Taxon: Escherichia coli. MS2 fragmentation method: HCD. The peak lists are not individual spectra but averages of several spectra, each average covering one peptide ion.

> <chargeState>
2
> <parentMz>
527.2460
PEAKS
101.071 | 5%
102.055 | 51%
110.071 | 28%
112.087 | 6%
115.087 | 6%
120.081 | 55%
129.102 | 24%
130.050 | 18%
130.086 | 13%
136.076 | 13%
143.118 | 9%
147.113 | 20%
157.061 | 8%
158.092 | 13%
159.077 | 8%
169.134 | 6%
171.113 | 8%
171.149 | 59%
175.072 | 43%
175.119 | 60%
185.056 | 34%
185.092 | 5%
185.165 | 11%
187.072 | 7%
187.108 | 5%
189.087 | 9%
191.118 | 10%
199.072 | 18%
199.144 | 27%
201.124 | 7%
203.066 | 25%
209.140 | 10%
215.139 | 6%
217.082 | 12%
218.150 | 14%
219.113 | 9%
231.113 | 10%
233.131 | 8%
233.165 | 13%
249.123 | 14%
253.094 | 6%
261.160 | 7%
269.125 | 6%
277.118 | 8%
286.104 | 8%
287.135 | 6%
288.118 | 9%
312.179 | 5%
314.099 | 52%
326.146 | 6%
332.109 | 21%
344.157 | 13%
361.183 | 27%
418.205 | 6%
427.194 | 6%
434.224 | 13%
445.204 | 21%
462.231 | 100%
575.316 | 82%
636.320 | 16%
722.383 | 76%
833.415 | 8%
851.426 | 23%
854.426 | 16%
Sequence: DSEFITGER
ID confidence: 99%
Modified residues: none
Monoisotopic mass: 1052.4775 Da
Matched intensity: 66%
From protein: Isocitrate lyase (aceA, P0A9G6)
Position in protein: 249-257
Species: Escherichia coli
Residues whose order the peaks leave open: D1-S2, G7-E8
Fragment assignments:
175.119 → y1+ +R
361.183 → y3+ +GE
462.231 → y4+ +T
575.316 → y5+ +I
722.383 → y6+ +F
851.426 → y7+ +E
203.066 → b2+ +DS
332.109 → b3+ +E
158.092 → y1-NH3+
287.135 → y2-NH3+
344.157 → y3-NH3+
445.204 → y4-NH3+
833.415 → y7-H2O+
185.056 → b2-H2O+
314.099 → b3-H2O+
175.072 → a2+
159.077 → internal TG
187.072 → internal GE
189.087 → internal SE-CO
199.072 → internal SE-H2O
215.139 → internal IT
217.082 → internal SE
233.165 → internal FI-CO
249.123 → internal EF-CO
261.160 → internal FI
277.118 → internal EF
288.118 → internal TGE
102.055 → immonium E
112.087 → immonium R-NH3
120.081 → immonium F